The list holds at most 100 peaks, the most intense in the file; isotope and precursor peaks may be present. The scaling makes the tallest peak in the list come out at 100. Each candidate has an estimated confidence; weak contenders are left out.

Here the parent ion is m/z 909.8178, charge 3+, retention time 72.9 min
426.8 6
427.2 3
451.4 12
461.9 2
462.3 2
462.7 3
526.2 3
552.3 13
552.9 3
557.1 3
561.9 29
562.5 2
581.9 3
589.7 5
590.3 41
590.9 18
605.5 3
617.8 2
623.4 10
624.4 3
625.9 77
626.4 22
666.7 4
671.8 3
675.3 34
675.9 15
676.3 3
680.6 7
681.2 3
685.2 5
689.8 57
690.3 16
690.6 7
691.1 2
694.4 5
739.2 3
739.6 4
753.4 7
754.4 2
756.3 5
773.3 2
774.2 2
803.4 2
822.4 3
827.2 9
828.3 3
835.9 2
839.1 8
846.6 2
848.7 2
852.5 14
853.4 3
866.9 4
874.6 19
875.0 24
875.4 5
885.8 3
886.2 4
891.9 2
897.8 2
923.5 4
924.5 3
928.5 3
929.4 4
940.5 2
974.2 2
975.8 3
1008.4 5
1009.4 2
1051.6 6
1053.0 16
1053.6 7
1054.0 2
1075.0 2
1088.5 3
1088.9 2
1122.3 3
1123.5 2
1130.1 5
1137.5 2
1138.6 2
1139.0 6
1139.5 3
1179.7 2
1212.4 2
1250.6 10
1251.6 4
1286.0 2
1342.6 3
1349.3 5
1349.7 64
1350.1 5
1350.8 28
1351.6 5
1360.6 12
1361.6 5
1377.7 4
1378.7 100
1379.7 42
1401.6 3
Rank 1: (tmtpro)-VDSFVAQAGAVPGSEGEQAATK(tmtpro) (secure, 99%)
Calculated mass: 2726.4372 Da
Precursor error: -2.1 ppm
Explained intensity: 59%
Taxon: Streptomyces formicae
Stretches of unproven order: V1-F4, P12-E17
Matched peaks: 451.4 (y1), 552.3 (y2), 623.4 (y3), 694.4 (y4), 822.4 (y5), 1378.7 (y11), 689.8 (y11^2), 753.4 (b4), 852.5 (b5), 923.5 (b6), 1051.6 (b7), 561.9 (b8^2), 1179.7 (b9), 590.3 (b9^2), 1250.6 (b10), 625.9 (b10^2), 1349.7 (b11), 675.3 (b11^2), 1360.6 (y11-H2O), 624.4 (y3 M+1), 754.4 (b4 M+1), 853.4 (b5 M+1), 1251.6 (b10 M+1), 1361.6 (y11-H2O M+1), 1379.7 (y11 M+1)

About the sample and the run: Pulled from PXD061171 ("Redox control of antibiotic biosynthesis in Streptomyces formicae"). The sample is from Streptomyces formicae. Experimental condition: material: whole-cell biomass; medium: SFM agar; time: 5 days growth. Proteins were proteolysed with trypsin. Instrument: Orbitrap Eclipse (fragmentation by CID). Expect fragment mass errors of up to 0.5 m/z.